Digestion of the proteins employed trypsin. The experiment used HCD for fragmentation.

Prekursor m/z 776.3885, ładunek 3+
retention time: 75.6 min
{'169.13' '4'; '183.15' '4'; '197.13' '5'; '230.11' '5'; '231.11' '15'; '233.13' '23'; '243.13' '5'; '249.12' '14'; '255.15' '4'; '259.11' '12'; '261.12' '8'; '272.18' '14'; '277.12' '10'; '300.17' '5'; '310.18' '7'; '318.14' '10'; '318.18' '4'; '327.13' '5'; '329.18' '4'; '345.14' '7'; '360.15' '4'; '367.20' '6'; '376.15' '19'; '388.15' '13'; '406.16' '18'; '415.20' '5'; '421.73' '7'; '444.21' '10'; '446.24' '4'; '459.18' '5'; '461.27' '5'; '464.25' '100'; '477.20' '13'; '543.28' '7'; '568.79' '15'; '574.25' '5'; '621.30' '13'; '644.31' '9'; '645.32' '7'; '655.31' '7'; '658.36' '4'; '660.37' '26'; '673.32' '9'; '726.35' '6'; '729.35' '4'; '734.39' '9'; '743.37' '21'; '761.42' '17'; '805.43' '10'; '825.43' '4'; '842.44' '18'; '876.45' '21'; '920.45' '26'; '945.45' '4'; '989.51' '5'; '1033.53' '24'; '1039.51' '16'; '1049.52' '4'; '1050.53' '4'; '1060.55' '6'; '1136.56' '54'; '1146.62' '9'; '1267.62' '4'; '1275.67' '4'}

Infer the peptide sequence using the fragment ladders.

For the precursor at m/z 776.3885 in charge state 3+, the neutral mass is 2326.144 Da.

y series read C-terminus first; origin at water plus a proton (19.018):
y2 310.18: +291.16 = a gap (could be K + Y, in either order)
y3 367.20: +57.02 = G
y4 464.25: +97.05 = P
y6 660.37: +196.12 = a gap (could be P + V, in either order)
y7 761.42: +101.05 = T
y8 876.45: +115.03 = D
y9 1039.51: +163.06 = Y
y10 1136.56: +97.05 = P
y11 1267.62: +131.06 = M
MH+ minus the last y ion: 1059.53 = an unassigned stretch

b-ion series, N-terminus onward, starting at 1.007 (a proton):
b2 300.17: +299.16 = a gap (could be L/I + W, in either order)
b3 415.20: +115.03 = D
b5 644.31: +229.11 = a gap (could be Q + T, in either order)
b6 743.37: +99.06 = V
b7 842.44: +99.07 = V
b8 989.51: +147.07 = F
b9 1060.55: +71.04 = A

That gives [gap 299.16]D[gap 229.11]VVFAMPYDT[gap 196.12]PG[gap 291.16]; these steps do not settle the rest.

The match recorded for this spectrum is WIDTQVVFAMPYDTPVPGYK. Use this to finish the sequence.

299.16 = WI (calculated 299.163)
229.11 = TQ (calculated 229.106)
196.12 = PV (calculated 196.121)
291.16 = YK (calculated 291.158)
The peptide's calculated mass is 2326.134 Da.

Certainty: almost certain, 99%
Interpreted peaks: 169.13 is internal PV-CO | 197.13 is internal PV | 230.11 is internal TQ | 233.13 is internal PY-CO | 261.12 is internal PY | 272.18 is a2 | 300.17 is b2 | 310.18 is y2 | 318.14 is internal PGY | 318.18 is internal VFA | 327.13 is internal DTQ-H2O | 329.18 is internal TQV | 345.14 is internal DTQ | 367.20 is y3 | 376.15 is internal PYD | 415.20 is b3 | 444.21 is internal DTQV | 446.24 is y4-H2O | 464.25 is y4 | 477.20 is internal PYDT | 568.79 is y10++ | 574.25 is internal PYDTP | 644.31 is b5 | 660.37 is y6 | 673.32 is internal PYDTPV | 726.35 is b6-NH3 | 743.37 is b6 | 761.42 is y7 | 842.44 is b7 | 876.45 is y8 | 989.51 is b8 | 1039.51 is y9 | 1060.55 is b9 | 1136.56 is y10 | 1267.62 is y11